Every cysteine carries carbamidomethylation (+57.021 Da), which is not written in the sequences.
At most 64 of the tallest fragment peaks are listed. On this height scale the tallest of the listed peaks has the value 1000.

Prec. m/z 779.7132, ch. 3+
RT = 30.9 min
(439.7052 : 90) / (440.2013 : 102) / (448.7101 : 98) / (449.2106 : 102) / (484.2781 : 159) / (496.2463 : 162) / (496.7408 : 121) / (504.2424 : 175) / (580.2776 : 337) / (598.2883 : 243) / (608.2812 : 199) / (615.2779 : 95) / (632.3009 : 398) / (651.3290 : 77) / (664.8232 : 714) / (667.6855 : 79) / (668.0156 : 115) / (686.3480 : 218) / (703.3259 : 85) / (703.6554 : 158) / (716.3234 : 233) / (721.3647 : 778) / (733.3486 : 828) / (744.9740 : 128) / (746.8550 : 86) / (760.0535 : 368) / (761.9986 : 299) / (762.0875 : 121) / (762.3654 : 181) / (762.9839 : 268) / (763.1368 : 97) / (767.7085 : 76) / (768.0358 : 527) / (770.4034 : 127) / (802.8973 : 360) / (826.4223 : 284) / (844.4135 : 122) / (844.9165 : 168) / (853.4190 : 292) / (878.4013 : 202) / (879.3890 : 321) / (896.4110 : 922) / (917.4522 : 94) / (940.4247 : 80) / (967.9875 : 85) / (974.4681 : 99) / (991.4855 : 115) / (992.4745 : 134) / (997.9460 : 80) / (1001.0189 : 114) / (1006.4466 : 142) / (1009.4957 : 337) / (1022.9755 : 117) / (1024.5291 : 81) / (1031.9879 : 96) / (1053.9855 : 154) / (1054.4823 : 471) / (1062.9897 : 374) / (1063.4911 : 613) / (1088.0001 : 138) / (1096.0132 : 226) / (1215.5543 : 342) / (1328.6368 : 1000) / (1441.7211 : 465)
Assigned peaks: 504.24 is y4, 632.30 is y5 +Q, 733.35 is y6 +T, 896.41 is y7 +Y, 448.71 is y7^2, 1009.50 is y8 +I, 1006.45 is y16^2, 1062.99 is y17^2 +I, 1215.55 is b10, 608.28 is b10^2, 1328.64 is b11 +I, 664.82 is b11^2, 1441.72 is b12 +I, 721.36 is b12^2, 802.90 is b13^2 +Y, 853.42 is b14^2 +T, 917.45 is b15^2 +Q, 974.47 is b16^2 +N, 1031.99 is b17^2 +D, 1096.01 is b18^2 +Q, 615.28 is y5-NH3, 716.32 is y6-NH3, 878.40 is y7-H2O, 879.39 is y7-NH3, 439.71 is y7-H2O^2, 991.49 is y8-H2O, 992.47 is y8-NH3, 496.25 is y8-H2O^2, 496.74 is y8-NH3^2, 940.42 is y15-NH3^2, 1053.99 is y17-H2O^2, 1054.48 is y17-NH3^2, 844.41 is b14-H2O^2, 1022.98 is b17-H2O^2, 449.21 is y7^2 iso1, 844.92 is b14-H2O^2 iso1, 1063.49 is y17^2 iso1
Interpretation: VIIDTEDHEYIIYTQNDQK, probability 99%
Mods: none
Calculated monoisotopic mass: 2336.1172 Da
Precursor error: +0.2 ppm
Share of listed intensity explained: 71%
Backbone bonds with an ion: 11 of 18
Protein: UPF0457 protein SAV2173 (SAV2173, Q931G8)
Protein positions: 61-79
Order not fixed by the main ion series: V1-I2, D4-Y10

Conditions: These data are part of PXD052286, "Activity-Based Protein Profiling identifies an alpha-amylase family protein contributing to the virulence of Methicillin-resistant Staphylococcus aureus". Sample organism: Staphylococcus aureus. Sample details: strain: USA300 JE2; material: cells; medium: tryptic soy agar with 100 mM MgCl2; time: 24 h growth; extract: streptavidin enrichment of probe-labelled proteins. Digested with trypsin. Mass spectrometer: LTQ Orbitrap. Fragmentation method: CID.